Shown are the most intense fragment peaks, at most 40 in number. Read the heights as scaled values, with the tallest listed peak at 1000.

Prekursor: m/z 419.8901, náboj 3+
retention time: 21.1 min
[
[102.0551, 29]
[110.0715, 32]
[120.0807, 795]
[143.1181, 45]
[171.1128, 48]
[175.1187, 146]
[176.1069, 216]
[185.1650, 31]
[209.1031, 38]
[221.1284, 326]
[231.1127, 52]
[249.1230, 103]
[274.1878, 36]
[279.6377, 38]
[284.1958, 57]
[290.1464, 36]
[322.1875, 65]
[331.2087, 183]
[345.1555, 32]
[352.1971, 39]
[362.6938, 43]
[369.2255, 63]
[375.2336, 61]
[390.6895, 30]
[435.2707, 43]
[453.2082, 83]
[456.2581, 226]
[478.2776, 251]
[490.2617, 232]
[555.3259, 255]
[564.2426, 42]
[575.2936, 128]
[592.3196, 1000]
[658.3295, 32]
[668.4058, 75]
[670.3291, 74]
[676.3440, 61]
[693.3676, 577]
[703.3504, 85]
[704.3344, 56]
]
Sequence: IAHLLEQYDR
Assignment confidence: 0.90
Other possibilities: none close
Calculated monoisotopic mass: 1256.6513 Da; Bonds covered: 5 of 9; Protein: Uncharacterized protein (Amuc_0919, B2UQL6); Residues: 111-120; Precursor neutral mass: 1256.648 Da; Order not shown by the fragments: I1-H3, L5-Q7
Labelled peaks:
ion	m/z
E immonium	102.0551
H immonium	110.0715
y1	175.1187
y2	290.1464
b3	322.1875
b4	435.2707
y3	453.2082
y4-NH3	564.2426
Likely interfering peptide: GLIVSPPR/2 at m/z 419.76, with b2 171.1128, b3 284.1958, y3 369.2255, y4 456.2581, y5 555.3259, y6 668.4058

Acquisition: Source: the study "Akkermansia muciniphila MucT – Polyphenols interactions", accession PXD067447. The sample material stems from Akkermansia muciniphila ATCC BAA-835. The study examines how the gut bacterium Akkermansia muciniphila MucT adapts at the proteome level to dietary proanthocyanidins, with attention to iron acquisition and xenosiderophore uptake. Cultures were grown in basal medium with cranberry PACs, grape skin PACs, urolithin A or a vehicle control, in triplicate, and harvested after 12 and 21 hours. Recorded for this sample: strain: MucT (ATCC BAA-835); material: cells; medium: basal medium; treatment: vehicle control; time: 21 h. The proteins underwent trypsin digestion. Note that the data were acquired on Orbitrap Exploris 480 with HCD fragmentation.